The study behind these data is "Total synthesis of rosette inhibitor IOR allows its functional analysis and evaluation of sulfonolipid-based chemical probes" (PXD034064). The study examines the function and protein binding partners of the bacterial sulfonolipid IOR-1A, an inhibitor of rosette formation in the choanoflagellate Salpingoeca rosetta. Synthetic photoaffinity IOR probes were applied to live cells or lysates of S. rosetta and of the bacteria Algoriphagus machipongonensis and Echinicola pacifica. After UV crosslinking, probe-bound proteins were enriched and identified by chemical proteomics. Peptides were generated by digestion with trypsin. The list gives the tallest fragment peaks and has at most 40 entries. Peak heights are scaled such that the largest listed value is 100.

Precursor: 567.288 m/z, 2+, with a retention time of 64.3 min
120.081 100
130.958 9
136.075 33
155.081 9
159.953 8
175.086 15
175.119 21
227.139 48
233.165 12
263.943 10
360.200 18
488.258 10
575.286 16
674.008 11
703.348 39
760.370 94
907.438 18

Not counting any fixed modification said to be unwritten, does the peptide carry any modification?
Yes. What should be reported: acetylation on the N-terminus.

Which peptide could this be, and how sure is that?
1) (ac)-ALFGGASQGAGR | 99%

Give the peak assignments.
imm F 120.081
y(1) 175.119
b(2) 227.139
y(4) 360.200
y(6) 575.286
y(8) 703.348
y(9) 760.370
y(10) 907.438

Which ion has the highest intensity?
Peak at m/z 120.081, assigned imm F: the immonium ion of phenylalanine.

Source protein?
Cardiac ryanodine receptor (PTSG_09597, F2ULG4, Salpingoeca rosetta), residues 2 to 13 (other genes whose proteins hold it: 1).